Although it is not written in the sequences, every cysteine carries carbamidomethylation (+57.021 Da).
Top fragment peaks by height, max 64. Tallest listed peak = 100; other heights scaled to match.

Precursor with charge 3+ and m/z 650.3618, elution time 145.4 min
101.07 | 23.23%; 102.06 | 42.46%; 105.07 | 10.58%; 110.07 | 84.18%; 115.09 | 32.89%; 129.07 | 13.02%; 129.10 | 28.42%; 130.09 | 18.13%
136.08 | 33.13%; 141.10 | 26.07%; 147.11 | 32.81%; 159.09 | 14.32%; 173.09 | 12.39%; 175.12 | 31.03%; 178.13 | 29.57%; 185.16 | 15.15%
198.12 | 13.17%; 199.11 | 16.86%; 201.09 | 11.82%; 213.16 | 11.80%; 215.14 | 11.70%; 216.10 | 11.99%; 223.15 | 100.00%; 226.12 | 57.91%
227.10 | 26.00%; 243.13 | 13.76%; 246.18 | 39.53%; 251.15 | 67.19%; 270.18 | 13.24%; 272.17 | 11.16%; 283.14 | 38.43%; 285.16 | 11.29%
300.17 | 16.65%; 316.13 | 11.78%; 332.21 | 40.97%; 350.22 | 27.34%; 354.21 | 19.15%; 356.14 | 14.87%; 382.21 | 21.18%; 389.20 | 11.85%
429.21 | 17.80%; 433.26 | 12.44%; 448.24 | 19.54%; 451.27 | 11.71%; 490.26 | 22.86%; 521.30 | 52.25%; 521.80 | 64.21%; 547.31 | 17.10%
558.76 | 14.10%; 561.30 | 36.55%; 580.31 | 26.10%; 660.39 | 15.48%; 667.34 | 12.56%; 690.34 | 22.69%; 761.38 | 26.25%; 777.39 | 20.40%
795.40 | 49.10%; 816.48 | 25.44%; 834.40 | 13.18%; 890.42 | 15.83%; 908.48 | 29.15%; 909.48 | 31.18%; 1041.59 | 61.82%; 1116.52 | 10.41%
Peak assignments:
147.11  y1
246.18  y2
448.24  y4
547.31  y5
660.39  y6
816.48  y8
1041.59  y10
521.30  y10^2
251.15  b2
350.22  b3
451.27  b4
580.31  b5
667.34  b6
795.40  b7
908.48  b8
129.10  y1-18
130.09  y1-17
332.21  b3-18
433.26  b4-18
777.39  b7-18
389.20  b7-18^2
223.15  a2
185.16  IV-28 internal
198.12  PQ-28 internal
213.16  IV internal
216.10  SQ internal
226.12  PQ internal
270.18  GVL internal
283.14  PQG internal
285.16  QGV internal
382.21  PQGV internal
101.07  imm(Q)
102.06  imm(E)
110.07  imm(H)
521.80  y10^2 M+1
909.48  b8 M+1
Possible identities: {"HIVTESQLPQGVLVSDVK": 0.99}
Modifications: none
Error: +0.3 ppm
Cleavages seen: 13 of 17
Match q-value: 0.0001
Source protein: Prion-like-, putative (Bma-ketn-1, A0A4E9FQM8)
Location: 4000-4017
Precursor neutral mass: 1948.064 Da
Order not fixed by the main ion series: H1-I2, P9-Q10, G11-V12, S15-D16

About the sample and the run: Taxon: Brugia malayi. Protease: trypsin. The instrument in this experiment was Q Exactive.